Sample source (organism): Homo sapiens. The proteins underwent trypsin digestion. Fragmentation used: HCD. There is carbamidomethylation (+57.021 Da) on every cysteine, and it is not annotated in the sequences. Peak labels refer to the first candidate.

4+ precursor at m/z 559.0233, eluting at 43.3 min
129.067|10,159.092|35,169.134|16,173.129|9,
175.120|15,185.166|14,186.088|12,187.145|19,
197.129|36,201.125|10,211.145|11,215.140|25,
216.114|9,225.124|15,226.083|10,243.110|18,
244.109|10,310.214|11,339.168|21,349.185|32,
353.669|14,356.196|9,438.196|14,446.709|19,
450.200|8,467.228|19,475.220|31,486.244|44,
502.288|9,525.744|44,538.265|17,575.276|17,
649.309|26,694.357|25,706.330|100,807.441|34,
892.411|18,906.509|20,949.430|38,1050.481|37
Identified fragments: internal AG at 129.067; immonium W at 159.092; internal VT-CO at 173.129; y1 at 175.120; internal GQ at 186.088; internal VT at 201.125; a2 at 215.140; internal GW-CO at 216.114; b2-H2O at 225.124; internal NQ at 243.110; internal GW at 244.109; b3-H2O at 339.168; y3 at 349.185; y6^2 at 353.669; internal LNQ at 356.196; y7-NH3^2 at 438.196; y7^2 at 446.709; b4-H2O at 467.228; y8^2 at 475.220; y4 at 486.244; y9^2 at 525.744; b5-H2O at 538.265; y10^2 at 575.276; y5 at 649.309; y6 at 706.330; y7 at 892.411; y8 at 949.430; y9 at 1050.481
Peptide matches:
1. ELNQAGQETLVTGWGYHSSR: probable, 90%
Precursor error: +3.6 ppm; Bonds covered: 9 of 19; From protein: Vitamin K-dependent protein C (PROC, P04070); Protein's organism: Homo sapiens; Neutral mass: 2232.064 Da; Stretches of unproven order: E1-L10